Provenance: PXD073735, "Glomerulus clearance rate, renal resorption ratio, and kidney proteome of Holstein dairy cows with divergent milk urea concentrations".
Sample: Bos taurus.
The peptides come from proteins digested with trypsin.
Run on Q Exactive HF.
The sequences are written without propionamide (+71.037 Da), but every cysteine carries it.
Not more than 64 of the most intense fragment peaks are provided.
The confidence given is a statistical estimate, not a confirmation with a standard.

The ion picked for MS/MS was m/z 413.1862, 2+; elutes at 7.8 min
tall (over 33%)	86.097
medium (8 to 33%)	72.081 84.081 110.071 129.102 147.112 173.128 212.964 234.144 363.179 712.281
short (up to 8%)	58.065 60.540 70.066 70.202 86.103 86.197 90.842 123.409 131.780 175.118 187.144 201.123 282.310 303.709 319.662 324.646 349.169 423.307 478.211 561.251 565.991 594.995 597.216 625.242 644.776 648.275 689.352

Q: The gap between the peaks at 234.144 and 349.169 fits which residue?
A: The residue matching the gap of 115.025 is aspartate (D), residue mass 115.027.

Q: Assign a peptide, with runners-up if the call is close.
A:
1) LSM(+15.99)EDSK	high

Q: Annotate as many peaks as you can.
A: 147.11 -> y1, 234.14 -> y2, 349.17 -> y3, 478.21 -> y4, 625.24 -> y5, 712.28 -> y6, 201.12 -> b2, 129.10 -> y1-H2O, 561.25 -> y5-CH4SO, 173.13 -> a2, 84.08 -> imm K-NH3, 86.10 -> imm L/I

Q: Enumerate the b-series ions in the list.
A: b2.

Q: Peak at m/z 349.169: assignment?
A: The ion at m/z 349.169 is y3, corresponding to the last 3 residues (DSK), charge 1+.